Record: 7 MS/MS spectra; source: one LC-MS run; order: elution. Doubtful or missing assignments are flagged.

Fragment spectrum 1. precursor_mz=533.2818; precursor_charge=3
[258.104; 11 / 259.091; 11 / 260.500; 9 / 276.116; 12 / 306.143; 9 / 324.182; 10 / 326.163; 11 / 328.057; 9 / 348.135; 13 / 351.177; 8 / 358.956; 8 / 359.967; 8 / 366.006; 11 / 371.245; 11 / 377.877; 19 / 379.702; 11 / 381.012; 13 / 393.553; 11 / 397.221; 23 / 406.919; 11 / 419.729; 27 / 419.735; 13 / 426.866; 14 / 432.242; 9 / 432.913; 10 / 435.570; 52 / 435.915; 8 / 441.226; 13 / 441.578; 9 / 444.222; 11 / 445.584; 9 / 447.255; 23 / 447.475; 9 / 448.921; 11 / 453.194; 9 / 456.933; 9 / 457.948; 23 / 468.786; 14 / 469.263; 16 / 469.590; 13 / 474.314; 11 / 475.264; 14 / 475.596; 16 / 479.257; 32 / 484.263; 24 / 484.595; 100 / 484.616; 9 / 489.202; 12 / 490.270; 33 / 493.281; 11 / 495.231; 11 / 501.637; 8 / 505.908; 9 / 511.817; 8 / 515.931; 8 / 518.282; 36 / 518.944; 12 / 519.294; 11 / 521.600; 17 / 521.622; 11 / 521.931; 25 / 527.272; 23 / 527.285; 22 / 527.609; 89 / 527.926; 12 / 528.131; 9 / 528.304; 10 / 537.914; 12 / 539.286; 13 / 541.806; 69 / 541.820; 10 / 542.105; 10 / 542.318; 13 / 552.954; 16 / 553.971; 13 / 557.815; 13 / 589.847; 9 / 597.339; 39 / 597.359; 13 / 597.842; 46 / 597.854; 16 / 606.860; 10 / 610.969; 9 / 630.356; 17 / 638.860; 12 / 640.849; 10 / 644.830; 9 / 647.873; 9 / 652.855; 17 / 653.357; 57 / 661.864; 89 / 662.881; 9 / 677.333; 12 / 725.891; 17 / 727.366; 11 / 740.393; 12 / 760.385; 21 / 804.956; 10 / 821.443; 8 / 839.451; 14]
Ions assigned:
y2+	276.116
y6+	760.385
b7++	419.729
b8++	469.263
b10++	597.339
b11++	661.864
b12++	725.891
y2-H2O+	258.104
y2-NH3+	259.091
y11-NH3++	677.333
b11-H2O++	652.855
parent-H2O+++	527.272
parent-NH3+++	527.609
b10++ isotope	597.842
Interpretation: ARPREEVVQKEQE (0.60)

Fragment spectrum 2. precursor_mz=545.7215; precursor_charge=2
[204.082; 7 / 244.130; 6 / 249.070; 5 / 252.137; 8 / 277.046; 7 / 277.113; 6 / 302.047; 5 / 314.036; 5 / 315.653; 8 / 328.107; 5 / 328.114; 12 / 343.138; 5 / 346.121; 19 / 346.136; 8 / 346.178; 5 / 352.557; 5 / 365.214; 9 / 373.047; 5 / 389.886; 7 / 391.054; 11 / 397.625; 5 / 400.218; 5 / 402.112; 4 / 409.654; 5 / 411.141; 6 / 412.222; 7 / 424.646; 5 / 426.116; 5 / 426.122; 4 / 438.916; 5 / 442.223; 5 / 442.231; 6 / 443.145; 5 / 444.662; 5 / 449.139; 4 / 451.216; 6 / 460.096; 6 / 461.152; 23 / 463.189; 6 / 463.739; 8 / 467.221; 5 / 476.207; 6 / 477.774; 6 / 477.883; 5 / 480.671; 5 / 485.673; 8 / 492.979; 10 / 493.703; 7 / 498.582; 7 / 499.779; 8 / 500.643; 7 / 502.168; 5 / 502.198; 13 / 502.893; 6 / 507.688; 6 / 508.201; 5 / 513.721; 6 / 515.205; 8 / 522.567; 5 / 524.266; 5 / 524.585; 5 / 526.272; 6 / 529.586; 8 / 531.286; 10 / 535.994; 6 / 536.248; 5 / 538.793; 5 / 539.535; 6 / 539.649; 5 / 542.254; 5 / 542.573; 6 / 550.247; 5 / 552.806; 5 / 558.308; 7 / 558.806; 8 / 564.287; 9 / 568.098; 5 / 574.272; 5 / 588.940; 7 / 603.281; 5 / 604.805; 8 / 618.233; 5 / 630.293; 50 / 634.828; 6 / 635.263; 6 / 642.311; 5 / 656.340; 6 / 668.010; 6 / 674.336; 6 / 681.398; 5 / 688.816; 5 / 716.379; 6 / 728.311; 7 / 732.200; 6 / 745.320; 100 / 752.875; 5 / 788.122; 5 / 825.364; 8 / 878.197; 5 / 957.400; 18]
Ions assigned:
y2+	249.070
y3+	346.121
y4+	461.152
b2+	244.130
b4+	442.231
b6+	630.293
b6++	315.653
b7+	745.320
b9+	957.400
y3-H2O+	328.114
y4-H2O+	443.145
internal PTGMD	502.198
Interpretation: KDPTGMDPDD (0.95)

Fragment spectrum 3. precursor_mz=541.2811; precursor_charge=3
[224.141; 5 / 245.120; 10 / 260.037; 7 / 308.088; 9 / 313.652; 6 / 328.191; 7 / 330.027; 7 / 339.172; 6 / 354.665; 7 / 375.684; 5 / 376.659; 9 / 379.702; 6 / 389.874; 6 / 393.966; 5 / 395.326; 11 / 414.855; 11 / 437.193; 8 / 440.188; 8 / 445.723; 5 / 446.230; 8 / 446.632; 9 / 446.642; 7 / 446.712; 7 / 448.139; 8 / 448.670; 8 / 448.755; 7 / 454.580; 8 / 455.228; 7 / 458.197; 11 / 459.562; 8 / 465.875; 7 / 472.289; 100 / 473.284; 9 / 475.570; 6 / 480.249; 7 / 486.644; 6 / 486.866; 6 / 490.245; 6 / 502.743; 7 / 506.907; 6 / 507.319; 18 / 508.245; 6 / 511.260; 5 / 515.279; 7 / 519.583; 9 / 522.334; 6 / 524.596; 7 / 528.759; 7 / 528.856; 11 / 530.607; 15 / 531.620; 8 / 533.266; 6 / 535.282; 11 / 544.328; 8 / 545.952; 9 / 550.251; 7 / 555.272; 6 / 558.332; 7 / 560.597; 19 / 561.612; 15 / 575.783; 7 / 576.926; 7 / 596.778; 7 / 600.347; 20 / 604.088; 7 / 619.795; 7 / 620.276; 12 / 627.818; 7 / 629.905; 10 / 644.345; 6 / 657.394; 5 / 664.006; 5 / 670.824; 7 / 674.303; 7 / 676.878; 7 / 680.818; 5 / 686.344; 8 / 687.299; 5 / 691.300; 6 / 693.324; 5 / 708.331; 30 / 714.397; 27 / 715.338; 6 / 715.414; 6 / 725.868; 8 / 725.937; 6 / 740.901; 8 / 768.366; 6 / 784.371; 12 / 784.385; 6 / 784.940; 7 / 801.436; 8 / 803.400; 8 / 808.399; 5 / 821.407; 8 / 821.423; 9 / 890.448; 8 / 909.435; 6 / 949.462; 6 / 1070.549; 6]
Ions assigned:
y4+	472.289
y5+	600.347
y6+	714.397
y7+	801.436
b4+	508.245
b6+	708.331
b6++	354.665
b7+	821.423
b10++	575.783
y2-NH3+	245.120
y7-NH3+	784.385
y8-H2O++	448.755
b2-H2O+	224.141
b4-H2O+	490.245
b6-NH3+	691.300
b7-H2O+	803.400
b8-H2O+	890.448
b8-H2O++	445.723
b9-H2O++	502.743
parent-H2O+++	535.282
Interpretation: QIHEAEISNQPLSR (0.90)

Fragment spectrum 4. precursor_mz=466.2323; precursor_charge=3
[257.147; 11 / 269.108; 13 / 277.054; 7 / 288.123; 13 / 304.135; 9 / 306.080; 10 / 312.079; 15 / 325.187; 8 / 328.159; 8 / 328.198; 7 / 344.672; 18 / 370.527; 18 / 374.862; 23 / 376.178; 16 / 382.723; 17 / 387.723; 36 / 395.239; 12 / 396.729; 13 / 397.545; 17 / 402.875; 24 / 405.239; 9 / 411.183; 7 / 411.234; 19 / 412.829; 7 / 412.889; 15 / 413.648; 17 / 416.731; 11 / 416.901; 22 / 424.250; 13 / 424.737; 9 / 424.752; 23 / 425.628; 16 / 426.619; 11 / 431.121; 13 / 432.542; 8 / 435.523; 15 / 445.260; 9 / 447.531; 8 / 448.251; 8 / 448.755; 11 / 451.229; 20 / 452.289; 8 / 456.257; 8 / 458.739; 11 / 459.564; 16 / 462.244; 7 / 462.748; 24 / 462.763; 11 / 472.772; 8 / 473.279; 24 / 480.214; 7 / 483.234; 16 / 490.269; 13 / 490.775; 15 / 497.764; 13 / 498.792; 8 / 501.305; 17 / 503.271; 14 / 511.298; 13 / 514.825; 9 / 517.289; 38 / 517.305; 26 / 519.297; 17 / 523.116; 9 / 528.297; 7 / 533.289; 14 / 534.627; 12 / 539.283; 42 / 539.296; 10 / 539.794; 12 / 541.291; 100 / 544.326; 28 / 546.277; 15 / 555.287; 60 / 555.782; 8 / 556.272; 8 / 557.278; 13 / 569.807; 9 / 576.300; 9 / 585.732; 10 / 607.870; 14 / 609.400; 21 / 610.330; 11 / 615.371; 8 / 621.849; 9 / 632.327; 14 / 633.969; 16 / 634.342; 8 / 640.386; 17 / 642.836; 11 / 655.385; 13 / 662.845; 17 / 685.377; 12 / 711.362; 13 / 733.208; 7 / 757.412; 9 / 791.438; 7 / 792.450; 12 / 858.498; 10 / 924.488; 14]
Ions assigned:
y3+	288.123
b4+	456.257
b6+	655.385
b6++	328.198
b7+	792.450
b7++	396.729
b8++	462.244
b9++	555.287
b11++	632.327
b7-H2O++	387.723
b9-H2O++	546.277
Interpretation: RLDAAKHMWPGD (0.90)

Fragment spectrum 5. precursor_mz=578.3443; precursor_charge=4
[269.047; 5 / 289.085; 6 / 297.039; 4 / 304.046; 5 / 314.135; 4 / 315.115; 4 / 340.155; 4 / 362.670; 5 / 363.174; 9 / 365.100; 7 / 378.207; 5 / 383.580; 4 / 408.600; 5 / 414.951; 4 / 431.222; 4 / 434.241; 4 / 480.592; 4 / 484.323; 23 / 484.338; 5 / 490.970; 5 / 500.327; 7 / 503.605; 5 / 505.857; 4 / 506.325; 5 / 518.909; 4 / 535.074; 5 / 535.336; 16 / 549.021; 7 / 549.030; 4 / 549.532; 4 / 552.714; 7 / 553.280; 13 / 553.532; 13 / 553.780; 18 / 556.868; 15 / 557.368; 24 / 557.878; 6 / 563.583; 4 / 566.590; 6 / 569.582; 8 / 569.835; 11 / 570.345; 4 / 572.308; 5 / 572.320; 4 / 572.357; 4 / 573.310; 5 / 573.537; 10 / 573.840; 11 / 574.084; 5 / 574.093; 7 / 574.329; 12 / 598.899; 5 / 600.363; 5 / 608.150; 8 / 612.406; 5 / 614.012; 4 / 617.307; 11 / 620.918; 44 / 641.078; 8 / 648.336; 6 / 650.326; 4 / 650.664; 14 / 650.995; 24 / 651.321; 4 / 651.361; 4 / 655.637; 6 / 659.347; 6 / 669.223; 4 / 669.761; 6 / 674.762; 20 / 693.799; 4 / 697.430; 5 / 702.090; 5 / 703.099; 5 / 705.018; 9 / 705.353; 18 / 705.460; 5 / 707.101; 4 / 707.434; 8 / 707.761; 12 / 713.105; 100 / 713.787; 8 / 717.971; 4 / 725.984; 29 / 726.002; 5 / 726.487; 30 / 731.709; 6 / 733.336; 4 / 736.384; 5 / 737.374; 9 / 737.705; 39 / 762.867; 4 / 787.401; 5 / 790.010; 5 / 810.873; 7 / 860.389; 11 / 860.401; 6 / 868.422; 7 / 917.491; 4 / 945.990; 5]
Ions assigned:
y9++	500.327
y10++	556.868
y11++	620.918
y13++	725.984
y13+++	484.323
y14++	790.010
y17+++	641.078
y18+++	674.762
y18++++	506.325
y19+++	713.105
b2+	289.085
b7+	860.389
y11-NH3++	612.406
parent-H2O++++	573.840
parent-NH3++++	574.084
parent-H2O++++ isotope	574.093
y13++ isotope	726.487
Interpretation: [Acetyl]-MDTSRVQPIKLARVTKVLGR (0.90)

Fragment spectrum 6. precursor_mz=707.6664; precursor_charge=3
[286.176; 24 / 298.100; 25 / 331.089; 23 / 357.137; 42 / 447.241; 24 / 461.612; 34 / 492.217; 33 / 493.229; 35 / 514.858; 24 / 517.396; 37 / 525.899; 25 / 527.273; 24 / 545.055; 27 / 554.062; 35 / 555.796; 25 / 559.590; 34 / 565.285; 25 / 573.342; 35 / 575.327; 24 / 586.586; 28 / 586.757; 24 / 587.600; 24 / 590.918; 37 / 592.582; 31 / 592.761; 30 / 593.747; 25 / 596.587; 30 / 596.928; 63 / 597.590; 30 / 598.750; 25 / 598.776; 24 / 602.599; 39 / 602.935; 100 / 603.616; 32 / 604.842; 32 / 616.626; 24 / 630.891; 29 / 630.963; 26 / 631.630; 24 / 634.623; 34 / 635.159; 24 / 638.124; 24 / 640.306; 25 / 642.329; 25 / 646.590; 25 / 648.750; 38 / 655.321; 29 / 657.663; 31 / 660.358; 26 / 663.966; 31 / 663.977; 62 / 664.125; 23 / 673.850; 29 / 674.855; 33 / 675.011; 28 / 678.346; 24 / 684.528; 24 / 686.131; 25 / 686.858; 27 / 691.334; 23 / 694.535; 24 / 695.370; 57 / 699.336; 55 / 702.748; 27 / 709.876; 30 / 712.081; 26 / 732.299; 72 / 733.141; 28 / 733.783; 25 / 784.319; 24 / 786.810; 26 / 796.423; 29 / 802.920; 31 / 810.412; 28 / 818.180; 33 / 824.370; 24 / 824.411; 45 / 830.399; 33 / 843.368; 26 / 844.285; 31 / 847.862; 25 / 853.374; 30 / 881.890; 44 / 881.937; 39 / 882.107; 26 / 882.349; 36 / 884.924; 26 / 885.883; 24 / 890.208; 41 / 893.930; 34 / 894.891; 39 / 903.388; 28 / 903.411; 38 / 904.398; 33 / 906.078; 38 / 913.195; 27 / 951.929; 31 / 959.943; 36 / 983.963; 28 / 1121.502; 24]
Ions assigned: no assignments
Interpretation: unidentified

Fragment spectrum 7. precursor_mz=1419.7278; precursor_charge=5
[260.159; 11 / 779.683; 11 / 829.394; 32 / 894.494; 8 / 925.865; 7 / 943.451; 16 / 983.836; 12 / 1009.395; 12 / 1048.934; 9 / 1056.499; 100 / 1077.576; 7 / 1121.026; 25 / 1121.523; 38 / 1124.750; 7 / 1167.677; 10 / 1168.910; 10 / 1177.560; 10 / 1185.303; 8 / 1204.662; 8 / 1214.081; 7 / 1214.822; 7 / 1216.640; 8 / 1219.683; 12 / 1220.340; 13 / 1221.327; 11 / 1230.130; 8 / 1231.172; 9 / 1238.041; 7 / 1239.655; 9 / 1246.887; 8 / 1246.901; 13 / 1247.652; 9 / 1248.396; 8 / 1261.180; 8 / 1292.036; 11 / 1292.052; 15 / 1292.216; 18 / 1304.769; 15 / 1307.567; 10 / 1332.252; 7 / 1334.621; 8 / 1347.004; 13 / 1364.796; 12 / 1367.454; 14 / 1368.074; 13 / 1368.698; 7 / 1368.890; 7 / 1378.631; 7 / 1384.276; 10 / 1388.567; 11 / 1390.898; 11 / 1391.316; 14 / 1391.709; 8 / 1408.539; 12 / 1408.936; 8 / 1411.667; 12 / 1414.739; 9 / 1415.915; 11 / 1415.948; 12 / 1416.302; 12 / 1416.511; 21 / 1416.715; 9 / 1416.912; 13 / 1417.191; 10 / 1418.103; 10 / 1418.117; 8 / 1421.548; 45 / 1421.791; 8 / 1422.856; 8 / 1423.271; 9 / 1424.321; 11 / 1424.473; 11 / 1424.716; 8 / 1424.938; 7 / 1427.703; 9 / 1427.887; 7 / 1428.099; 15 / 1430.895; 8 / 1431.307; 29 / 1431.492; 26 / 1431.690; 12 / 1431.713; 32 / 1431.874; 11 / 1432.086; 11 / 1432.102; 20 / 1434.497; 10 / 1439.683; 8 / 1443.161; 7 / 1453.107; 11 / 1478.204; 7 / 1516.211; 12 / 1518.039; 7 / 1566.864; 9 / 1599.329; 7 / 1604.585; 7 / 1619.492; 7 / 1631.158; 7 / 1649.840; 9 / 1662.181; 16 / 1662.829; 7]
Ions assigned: no assignments
Interpretation: unknown

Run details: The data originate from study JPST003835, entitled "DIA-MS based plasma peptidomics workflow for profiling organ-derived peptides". Species: Mus musculus. Sample conditions: material: pancreas; extract: endogenous peptide extract. No enzymatic digestion preceded the measurement of these peptides. Instrument: timsTOF HT.